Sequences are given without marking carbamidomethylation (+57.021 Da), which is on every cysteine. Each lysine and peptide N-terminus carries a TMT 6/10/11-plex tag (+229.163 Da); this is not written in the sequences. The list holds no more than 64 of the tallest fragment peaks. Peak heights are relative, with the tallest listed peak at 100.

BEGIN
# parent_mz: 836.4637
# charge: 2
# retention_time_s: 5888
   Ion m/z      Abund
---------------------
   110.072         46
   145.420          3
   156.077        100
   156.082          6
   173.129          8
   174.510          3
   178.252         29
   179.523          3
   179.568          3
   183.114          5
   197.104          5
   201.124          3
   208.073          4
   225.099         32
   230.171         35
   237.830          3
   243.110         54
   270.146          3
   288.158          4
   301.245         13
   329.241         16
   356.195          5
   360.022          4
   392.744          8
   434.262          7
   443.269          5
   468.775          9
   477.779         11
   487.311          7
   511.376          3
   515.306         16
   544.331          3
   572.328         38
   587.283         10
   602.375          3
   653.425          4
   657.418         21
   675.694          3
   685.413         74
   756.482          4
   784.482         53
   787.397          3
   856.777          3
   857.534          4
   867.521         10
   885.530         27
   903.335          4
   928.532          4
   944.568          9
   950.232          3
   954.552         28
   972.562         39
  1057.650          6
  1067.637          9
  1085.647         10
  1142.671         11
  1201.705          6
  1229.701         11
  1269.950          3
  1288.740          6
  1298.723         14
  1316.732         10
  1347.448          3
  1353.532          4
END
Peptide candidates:
- VGEGIVTSIGSSLSH 99%
Theoretical neutral mass: 1670.9042 Da | Cleavages seen: 13 of 14 | Protein: Flotillin-like protein FloA (floA, B8FYJ9) | Taxon: Desulfitobacterium hafniense | Termini: one end was not made by the enzyme
Assignments:
ion	m/z
y1+	156.077
b5+	685.413
y2+	243.110
b6+	784.482
imm H	110.072
b8+	972.562
b4+	572.328
whole tag	230.171
y2-H2O+	225.099
b8-H2O+	954.552
b7+	885.530
a5+	657.418
b3+	515.306
b1+	329.241
b12-H2O+	1298.723
a1+	301.245
b11+	1229.701
b10+	1142.671
b12+	1316.732
b7-H2O+	867.521
y6+	587.283
b9+	1085.647
b9-H2O+	1067.637
a8+	944.568
int. VT-CO	173.129
a3+	487.311
a12+	1288.740
a11+	1201.705
a9+	1057.650
y3+	356.195
int. VT-H2O	183.114
int. VTS	288.158
a6+	756.482
a7+	857.534
int. VT	201.124
int. VTS-H2O	270.146
y8+	787.397
a4+	544.331

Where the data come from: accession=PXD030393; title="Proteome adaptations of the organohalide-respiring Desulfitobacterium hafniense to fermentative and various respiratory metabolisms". The specimen is from Desulfitobacterium hafniense DCB-2. Recorded for this sample: strain: DCB-2; material: cells; extract: OFF-Gel peptide fraction; fraction: 05. enzyme=trypsin. Acquisition details: instrument Orbitrap Fusion Lumos, fragmentation HCD.